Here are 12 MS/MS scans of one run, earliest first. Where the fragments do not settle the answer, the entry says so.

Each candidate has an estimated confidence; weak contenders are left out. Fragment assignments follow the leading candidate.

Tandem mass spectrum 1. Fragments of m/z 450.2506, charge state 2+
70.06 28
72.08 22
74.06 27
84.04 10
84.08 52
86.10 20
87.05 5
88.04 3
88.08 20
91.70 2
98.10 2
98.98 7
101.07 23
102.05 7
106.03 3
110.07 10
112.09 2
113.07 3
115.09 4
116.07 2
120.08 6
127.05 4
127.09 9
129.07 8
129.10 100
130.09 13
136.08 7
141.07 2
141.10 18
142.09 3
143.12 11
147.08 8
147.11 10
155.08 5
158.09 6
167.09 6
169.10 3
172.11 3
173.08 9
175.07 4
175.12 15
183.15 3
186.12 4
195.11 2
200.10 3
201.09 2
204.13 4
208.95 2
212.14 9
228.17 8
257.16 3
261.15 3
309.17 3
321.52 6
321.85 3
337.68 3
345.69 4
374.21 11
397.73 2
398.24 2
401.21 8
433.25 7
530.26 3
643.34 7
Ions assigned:
* 175.12 = y1 +R
* 401.21 = y3 +PE
* 530.26 = y4 +E
* 643.34 = y5 +L
* 129.07 = b1 +(cam)-A
* 257.16 = b2 +K
* 158.09 = y1-NH3
* 101.07 = a1
* 70.06 = P immonium
* 84.04 = E-H2O immonium
* 84.08 = K-NH3 immonium
* 86.10 = L/I immonium
* 102.05 = E immonium
* 112.09 = R-NH3 immonium
Suggested sequence: (cam)-AKLEPER
Probability: 50%

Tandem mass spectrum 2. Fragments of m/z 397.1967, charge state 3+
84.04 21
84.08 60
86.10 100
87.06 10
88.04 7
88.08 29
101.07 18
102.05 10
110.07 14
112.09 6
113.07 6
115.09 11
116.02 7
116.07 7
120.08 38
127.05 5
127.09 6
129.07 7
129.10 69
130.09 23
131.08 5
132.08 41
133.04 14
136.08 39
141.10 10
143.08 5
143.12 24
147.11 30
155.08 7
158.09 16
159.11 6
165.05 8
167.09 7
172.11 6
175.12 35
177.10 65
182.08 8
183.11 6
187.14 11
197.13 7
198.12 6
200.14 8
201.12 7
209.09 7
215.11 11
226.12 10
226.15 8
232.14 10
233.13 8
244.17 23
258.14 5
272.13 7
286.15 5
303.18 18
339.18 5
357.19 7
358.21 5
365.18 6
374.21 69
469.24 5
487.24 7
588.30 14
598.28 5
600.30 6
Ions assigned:
* 175.12 = y1 +R
* 232.14 = y2 +G
* 303.18 = y3 +A
* 374.21 = y4 +A
* 272.13 = b5^2+
* 158.09 = y1-NH3
* 215.11 = y2-NH3
* 286.15 = y3-NH3
* 357.19 = y4-NH3
* 226.12 = b2-NH3
* 113.07 = b2-H2O^2+
* 87.06 = a1
* 84.04 = E-H2O immonium
* 84.08 = K-NH3 immonium
* 86.10 = L/I immonium
* 102.05 = E immonium
* 112.09 = R-NH3 immonium
* 133.04 = C(cam) immonium
Suggested sequence: NKGENC(cam)IAAGR
Probability: 98%

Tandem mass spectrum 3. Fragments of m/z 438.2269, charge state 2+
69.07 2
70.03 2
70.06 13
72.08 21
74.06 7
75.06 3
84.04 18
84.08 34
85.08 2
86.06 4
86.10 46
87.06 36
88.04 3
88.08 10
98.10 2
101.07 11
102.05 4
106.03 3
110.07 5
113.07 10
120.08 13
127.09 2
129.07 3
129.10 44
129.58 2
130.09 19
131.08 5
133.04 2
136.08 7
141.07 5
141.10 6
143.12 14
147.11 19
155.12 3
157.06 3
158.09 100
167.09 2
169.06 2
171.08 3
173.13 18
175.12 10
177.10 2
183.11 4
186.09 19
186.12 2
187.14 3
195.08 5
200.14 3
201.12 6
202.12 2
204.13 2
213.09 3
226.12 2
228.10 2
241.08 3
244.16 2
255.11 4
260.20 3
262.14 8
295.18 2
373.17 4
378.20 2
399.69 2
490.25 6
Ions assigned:
* 147.11 = y1 +K
* 262.14 = y2 +D
* 490.25 = y4 +VE
* 186.09 = b2 +(cam)-GA
* 129.10 = y1-H2O
* 130.09 = y1-NH3
* 373.17 = y3-H2O
* 255.11 = b3-H2O
* 87.06 = a1
* 158.09 = a2
* 173.13 = internal SI-CO
* 183.11 = internal SI-H2O
* 201.12 = internal SI
* 72.08 = V immonium
* 84.04 = E-H2O immonium
* 84.08 = K-NH3 immonium
* 86.10 = L/I immonium
* 88.04 = D immonium
* 102.05 = E immonium
Suggested sequence: (cam)-GASIVEDK
Probability: 35%

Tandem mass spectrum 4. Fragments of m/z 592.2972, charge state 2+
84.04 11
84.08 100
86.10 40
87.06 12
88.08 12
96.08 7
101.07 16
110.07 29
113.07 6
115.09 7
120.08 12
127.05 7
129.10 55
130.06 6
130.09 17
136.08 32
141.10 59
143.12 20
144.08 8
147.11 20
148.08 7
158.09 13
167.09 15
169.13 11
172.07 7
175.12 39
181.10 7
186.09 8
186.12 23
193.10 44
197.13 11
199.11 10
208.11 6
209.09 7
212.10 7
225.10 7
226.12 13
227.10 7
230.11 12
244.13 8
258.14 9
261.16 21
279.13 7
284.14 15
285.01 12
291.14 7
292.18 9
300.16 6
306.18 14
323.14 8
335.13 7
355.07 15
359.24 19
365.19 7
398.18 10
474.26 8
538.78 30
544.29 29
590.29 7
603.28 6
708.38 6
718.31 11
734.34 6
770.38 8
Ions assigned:
* 147.11 = y1 +K
* 261.16 = y2 +N
* 544.29 = y4 +PW
* 770.38 = y6 +PE
* 186.12 = b1 +(cam)-K
* 300.16 = b2 +N
* 129.10 = y1-H2O
* 130.09 = y1-NH3
* 244.13 = y2-NH3
* 84.04 = E-H2O immonium
* 84.08 = K-NH3 immonium
* 87.06 = N immonium
Suggested sequence: (cam)-KNNPEPWNK
Probability: 20%
Lower-ranked matches: K(cam)NNPEPWNK 10%
The peaks do not settle the modification site.

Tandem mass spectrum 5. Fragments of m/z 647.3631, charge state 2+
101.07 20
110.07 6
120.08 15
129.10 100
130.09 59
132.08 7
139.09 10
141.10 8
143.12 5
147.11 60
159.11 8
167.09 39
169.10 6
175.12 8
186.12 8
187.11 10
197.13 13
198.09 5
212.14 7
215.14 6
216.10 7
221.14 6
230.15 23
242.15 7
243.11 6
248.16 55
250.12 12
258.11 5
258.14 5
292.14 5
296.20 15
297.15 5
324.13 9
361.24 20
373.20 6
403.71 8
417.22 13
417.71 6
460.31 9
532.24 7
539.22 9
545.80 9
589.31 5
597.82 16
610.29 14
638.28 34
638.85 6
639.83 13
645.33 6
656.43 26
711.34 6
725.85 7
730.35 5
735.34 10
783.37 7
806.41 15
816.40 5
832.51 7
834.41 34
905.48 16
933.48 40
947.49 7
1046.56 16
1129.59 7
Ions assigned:
* 147.11 = y1 +K
* 248.16 = y2 +T
* 361.24 = y3 +L
* 460.31 = y4 +V
* 656.43 = y6 +PV
* 597.82 = y10^2+
* 187.11 = b2 +VS
* 638.28 = b5 +QEH(cam)
* 735.34 = b6 +P
* 834.41 = b7 +V
* 417.71 = b7^2+
* 933.48 = b8 +V
* 1046.56 = b9 +L
* 129.10 = y1-H2O
* 130.09 = y1-NH3
* 230.15 = y2-H2O
* 545.80 = y9-NH3^2+
* 589.31 = y10-NH3^2+
* 169.10 = b2-H2O
* 297.15 = b3-H2O
* 816.40 = b7-H2O
* 1129.59 = b10-H2O
* 159.11 = a2
* 610.29 = a5
* 806.41 = a7
* 905.48 = a8
* 197.13 = internal PV
* 198.09 = internal SQ-H2O
* 215.14 = internal LT
* 216.10 = internal SQ
* 258.11 = internal QE
* 292.14 = internal H(cam)P
* 296.20 = internal PVV
* 324.13 = internal EH(cam)
* 539.22 = internal SQEH(cam)
* 101.07 = Q immonium
* 110.07 = H immonium
Suggested sequence: VSQEH(cam)PVVLTK
Probability: 70%

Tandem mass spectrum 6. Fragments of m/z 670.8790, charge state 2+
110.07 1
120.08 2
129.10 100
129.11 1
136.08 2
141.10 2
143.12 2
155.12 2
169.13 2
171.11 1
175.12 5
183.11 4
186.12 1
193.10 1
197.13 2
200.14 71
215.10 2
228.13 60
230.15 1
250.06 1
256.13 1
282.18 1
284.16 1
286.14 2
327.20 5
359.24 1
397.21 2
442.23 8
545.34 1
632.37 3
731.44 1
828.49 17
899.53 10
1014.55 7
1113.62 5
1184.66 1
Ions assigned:
* 175.12 = y1 +R
* 359.24 = y3 +AL
* 545.34 = y5 +SV
* 632.37 = y6 +S
* 731.44 = y7 +V
* 828.49 = y8 +P
* 899.53 = y9 +A
* 1014.55 = y10 +D
* 1113.62 = y11 +V
* 1184.66 = y12 +A
* 228.13 = b2 +(cam)-VA
* 327.20 = b3 +V
* 442.23 = b4 +D
* 129.10 = a1
* 200.14 = a2
* 143.12 = internal AV-CO
* 169.13 = internal PV-CO
* 171.11 = internal AV
* 197.13 = internal PV
* 215.10 = internal VD
* 284.16 = internal PVS
* 286.14 = internal AVD
Suggested sequence: (cam)-VAVDAPVSSVALR
Probability: 85%

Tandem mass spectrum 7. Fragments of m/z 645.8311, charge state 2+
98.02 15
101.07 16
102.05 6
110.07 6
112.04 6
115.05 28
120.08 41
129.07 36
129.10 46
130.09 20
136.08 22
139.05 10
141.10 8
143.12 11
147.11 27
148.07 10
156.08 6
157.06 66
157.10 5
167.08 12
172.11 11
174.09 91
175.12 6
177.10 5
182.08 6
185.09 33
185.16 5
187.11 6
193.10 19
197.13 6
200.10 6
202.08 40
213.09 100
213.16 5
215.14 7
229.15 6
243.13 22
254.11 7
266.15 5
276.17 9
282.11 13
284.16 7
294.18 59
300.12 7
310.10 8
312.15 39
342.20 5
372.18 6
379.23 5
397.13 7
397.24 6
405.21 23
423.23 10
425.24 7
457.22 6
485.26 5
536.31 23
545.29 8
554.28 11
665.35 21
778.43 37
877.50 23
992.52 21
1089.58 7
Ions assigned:
* 147.11 = y1 +K
* 294.18 = y2 +F
* 423.23 = y3 +E
* 536.31 = y4 +I
* 665.35 = y5 +E
* 778.43 = y6 +L
* 877.50 = y7 +V
* 992.52 = y8 +D
* 1089.58 = y9 +P
* 545.29 = y9^2+
* 202.08 = b2 +NS
* 129.10 = y1-H2O
* 130.09 = y1-NH3
* 276.17 = y2-H2O
* 405.21 = y3-H2O
* 282.11 = b3-NH3
* 397.13 = b4-NH3
* 174.09 = a2
* 157.10 = internal SP-CO
* 167.08 = internal SP-H2O
* 185.09 = internal SP
* 185.16 = internal VL-CO
* 213.09 = internal PD
* 213.16 = internal VL
* 215.14 = internal LE-CO
* 243.13 = internal LE
* 300.12 = internal SPD
* 312.15 = internal PDV
* 342.20 = internal VLE
* 372.18 = internal EIE
* 425.24 = internal PDVL
* 485.26 = internal LEIE
* 554.28 = internal PDVLE
* 102.05 = E immonium
* 120.08 = F immonium
Suggested sequence: NSPDVLEIEFK
Probability: 99%

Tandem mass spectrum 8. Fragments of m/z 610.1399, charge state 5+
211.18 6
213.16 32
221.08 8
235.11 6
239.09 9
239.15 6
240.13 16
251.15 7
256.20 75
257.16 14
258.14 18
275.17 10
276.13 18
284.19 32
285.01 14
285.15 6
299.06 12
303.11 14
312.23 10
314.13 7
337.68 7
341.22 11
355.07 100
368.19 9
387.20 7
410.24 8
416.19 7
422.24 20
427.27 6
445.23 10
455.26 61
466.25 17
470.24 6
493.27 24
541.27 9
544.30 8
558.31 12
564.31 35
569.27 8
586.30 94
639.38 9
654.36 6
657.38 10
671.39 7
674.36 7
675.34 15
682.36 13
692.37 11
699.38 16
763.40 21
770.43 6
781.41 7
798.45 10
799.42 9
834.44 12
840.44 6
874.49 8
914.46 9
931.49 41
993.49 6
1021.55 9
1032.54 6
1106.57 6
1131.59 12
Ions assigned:
* 275.17 = y2 +QK
* 422.24 = y3 +F
* 493.27 = y4 +A
* 564.31 = y5 +A
* 692.37 = y6 +Q
* 763.40 = y7 +A
* 834.44 = y8 +A
* 931.49 = y9 +P
* 466.25 = y9^2+
* 1032.54 = y10 +T
* 284.19 = b2 +(cam)-LL
* 341.22 = b3 +G
* 455.26 = b4 +N
* 586.30 = b5 +M
* 699.38 = b6 +I
* 798.45 = b7 +V
* 257.16 = y2-H2O
* 258.14 = y2-NH3
* 675.34 = y6-NH3
* 569.27 = b5-NH3
* 682.36 = b6-NH3
* 256.20 = a2
* 427.27 = a4
* 671.39 = a6
* 213.16 = internal IV
* 240.13 = internal PAA
* 251.15 = internal HL
* 276.13 = internal FQ
* 285.15 = internal LGN
* 303.11 = internal GNM
* 312.23 = internal VIV
* 368.19 = internal PAAQ
Suggested sequence: (cam)-LLGNMIVIVLGHHLGKDFTPAAQAAFQK
Probability: 75%

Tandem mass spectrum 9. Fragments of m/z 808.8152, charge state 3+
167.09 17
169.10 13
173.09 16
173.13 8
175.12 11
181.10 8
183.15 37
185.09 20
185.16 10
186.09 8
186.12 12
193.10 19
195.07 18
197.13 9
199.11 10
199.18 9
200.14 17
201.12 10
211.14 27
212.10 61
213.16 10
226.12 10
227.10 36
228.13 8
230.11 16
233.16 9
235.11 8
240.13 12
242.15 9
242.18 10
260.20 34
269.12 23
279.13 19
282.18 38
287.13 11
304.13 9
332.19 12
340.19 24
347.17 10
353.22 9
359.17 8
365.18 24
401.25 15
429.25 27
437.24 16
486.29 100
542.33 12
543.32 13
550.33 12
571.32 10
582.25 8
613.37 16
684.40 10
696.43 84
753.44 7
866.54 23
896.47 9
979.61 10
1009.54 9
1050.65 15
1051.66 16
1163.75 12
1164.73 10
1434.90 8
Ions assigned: none made
Suggested sequence: unknown

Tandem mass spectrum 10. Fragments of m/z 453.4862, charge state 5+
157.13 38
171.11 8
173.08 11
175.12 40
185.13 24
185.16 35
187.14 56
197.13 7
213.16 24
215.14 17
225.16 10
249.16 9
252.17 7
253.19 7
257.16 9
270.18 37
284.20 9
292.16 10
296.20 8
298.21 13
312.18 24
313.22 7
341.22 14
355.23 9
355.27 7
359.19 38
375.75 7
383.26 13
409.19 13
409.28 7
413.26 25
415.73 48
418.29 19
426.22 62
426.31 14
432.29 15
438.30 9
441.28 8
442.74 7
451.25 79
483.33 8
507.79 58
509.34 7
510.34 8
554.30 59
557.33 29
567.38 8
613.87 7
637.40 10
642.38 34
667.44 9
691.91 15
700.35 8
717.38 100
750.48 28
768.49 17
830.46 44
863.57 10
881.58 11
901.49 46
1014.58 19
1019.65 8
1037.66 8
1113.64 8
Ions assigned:
* 175.12 = y1 +R
* 312.18 = y2 +H
* 426.22 = y3 +N
* 717.38 = y5 +YK
* 359.19 = y5^2+
* 830.46 = y6 +L
* 415.73 = y6^2+
* 901.49 = y7 +A
* 451.25 = y7^2+
* 1014.58 = y8 +L
* 507.79 = y8^2+
* 1113.64 = y9 +V
* 557.33 = y9^2+
* 613.87 = y10^2+ +L
* 642.38 = y11^2+ +G
* 691.91 = y12^2+ +V
* 257.16 = b2 +(cam)-AK
* 483.33 = b4 +LL
* 667.44 = b6 +AL
* 768.49 = b7 +T
* 881.58 = b8 +L
* 1037.66 = b10 +VG
* 409.19 = y3-NH3
* 700.35 = y5-NH3
* 442.74 = y7-NH3^2+
* 750.48 = b7-H2O
* 375.75 = b7-H2O^2+
* 863.57 = b8-H2O
* 432.29 = b8-H2O^2+
* 1019.65 = b10-H2O
* 510.34 = b10-H2O^2+
* 157.13 = internal LA-CO
* 171.11 = internal GL
* 185.13 = internal LA
* 185.16 = internal LV-CO
* 187.14 = internal LT-CO
* 197.13 = internal LT-H2O
* 213.16 = internal LV
* 215.14 = internal LT
* 270.18 = internal LVG
* 284.20 = internal VLA
* 292.16 = internal YK
* 298.21 = internal LLA
* 355.27 = internal KLL
* 383.26 = internal LVGL
* 426.31 = internal KLLA
Suggested sequence: (cam)-AKLLALTLVGLVLALYKNHR
Probability: 50%

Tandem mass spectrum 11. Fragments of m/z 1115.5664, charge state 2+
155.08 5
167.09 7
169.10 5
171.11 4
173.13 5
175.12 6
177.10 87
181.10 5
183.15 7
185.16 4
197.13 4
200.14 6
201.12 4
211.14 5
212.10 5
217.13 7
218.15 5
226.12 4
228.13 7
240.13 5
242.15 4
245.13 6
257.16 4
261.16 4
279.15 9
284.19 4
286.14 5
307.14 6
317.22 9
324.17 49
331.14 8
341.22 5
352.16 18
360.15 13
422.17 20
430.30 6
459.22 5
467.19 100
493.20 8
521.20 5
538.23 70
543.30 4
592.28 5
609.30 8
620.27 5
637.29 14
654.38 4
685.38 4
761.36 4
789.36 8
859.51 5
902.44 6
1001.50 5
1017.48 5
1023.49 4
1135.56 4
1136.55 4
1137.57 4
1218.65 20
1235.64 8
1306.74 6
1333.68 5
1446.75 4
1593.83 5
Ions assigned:
* 218.15 = y2 +AK
* 317.22 = y3 +V
* 430.30 = y4 +I
* 859.51 = y8
* 1218.65 = y11 +PFD
* 1333.68 = y12 +D
* 1446.75 = y13 +L
* 1593.83 = y14 +F
* 352.16 = b2 +(cam)-FF
* 467.19 = b3 +D
* 538.23 = b4 +A
* 637.29 = b5 +V
* 200.14 = y2-H2O
* 201.12 = y2-NH3
* 177.10 = a1
* 324.17 = a2
* 609.30 = a5
* 171.11 = internal AV
* 217.13 = internal PF-CO
* 245.13 = internal PF
* 261.16 = internal FL
* 284.19 = internal GLI
* 286.14 = internal DAV
* 331.14 = internal C(cam)GL
* 360.15 = internal DPF
* 459.22 = internal PFDV
Suggested sequence: (cam)-FFDAVFLDPFDVC(cam)GLIVAK
Probability: 75%

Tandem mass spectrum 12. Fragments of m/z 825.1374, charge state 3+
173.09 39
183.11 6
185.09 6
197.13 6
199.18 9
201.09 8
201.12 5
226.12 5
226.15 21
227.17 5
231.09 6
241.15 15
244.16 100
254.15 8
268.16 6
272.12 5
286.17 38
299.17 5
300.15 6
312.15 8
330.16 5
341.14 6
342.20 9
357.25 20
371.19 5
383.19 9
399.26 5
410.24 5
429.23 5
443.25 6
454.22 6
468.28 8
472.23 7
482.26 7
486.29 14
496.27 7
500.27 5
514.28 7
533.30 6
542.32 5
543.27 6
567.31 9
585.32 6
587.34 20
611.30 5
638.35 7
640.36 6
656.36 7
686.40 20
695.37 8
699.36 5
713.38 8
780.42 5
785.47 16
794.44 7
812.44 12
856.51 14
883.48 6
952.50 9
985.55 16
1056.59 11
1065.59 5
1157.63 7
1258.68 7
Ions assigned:
* 611.30 = y4
* 952.50 = y7 +LDL
* 1065.59 = y8 +L
* 533.30 = y8^2+
Suggested sequence: IPPGVFSKLENLLLLDLQH(cam)NR
Probability: 35%

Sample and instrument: Conditions of this sample: genotype: wild type. The sample was digested using trypsin. Ions fragmented via HCD.